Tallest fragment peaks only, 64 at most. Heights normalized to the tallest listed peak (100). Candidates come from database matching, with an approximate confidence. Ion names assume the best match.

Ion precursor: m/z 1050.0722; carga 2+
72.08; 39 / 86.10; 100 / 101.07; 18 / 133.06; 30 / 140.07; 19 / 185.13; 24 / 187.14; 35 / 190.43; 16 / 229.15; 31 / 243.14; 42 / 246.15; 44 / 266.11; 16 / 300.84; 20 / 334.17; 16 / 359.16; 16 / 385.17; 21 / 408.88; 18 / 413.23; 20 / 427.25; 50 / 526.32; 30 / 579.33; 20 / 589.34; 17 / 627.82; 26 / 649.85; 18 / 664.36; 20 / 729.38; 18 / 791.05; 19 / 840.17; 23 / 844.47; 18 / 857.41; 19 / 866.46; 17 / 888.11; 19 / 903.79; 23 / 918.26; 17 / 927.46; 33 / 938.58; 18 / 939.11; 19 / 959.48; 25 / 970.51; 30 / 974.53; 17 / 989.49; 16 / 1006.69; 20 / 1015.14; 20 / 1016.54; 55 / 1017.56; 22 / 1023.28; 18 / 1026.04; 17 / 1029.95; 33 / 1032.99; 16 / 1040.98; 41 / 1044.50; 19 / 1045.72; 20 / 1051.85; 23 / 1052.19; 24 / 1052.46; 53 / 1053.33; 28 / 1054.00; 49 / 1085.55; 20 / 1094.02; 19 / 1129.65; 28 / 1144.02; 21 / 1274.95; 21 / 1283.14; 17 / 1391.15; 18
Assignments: 72.08 (imm V), 86.10 (imm L/I), 101.07 (imm Q), 229.15 (y2-NH3), 243.14 (b2), 427.25 (b4), 526.32 (b5), 970.51 (b9), 1129.65 (y10)
Assignment: LEIAVSDEILDQAIETIVK - 90%
Theoretical neutral mass: 2098.1409 Da; Precursor error: -5.3 ppm; Explained intensity: 22%; Cleavages seen: 4 of 18; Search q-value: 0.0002; Source protein: Nitrogen regulatory protein P-II 2 (glnK, G4T2R7); Order taken from the database: L1-E2, I3-A4, S6-I9, L10-K19

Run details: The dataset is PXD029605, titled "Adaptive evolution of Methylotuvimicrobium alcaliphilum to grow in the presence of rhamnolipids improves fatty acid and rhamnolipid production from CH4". Organism: Methylotuvimicrobium alcaliphilum 20Z. Batch cultures in 10 ml Pi medium (3% NaCl) under methane:air at 30°C; cells harvested at 24 and 48 h, stored at −80°C; whole-proteome digestion and LC-MS/MS per published protocol; label-free NSAF quantification. Experimental condition: material: cells; medium: Pi medium with methane. Digestion enzyme: trypsin. MS used: 6550 iFunnel Q-TOF LC/MS.